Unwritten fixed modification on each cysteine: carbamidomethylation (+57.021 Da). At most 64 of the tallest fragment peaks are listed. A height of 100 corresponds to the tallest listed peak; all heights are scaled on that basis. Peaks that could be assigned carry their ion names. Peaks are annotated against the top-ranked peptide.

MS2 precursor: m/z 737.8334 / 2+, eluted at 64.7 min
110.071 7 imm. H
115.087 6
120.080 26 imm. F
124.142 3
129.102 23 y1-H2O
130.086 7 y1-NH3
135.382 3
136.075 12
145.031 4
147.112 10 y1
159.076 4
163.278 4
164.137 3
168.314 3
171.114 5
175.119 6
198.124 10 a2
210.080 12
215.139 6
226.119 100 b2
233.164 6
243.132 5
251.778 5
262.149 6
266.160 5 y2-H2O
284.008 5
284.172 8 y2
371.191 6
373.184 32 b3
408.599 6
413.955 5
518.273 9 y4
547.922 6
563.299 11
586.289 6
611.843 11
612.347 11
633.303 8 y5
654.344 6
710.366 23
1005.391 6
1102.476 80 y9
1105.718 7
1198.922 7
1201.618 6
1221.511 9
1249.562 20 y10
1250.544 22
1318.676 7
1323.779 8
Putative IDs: {"PQFPNEEDSFHK": "almost certain, 99%"}
Modified residues: none
Observed mass: 1473.652 Da
Order taken from the database: P1-Q2, P4-E7, S9-F10

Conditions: Derived from Homo sapiens. Note that fragmentation was by HCD.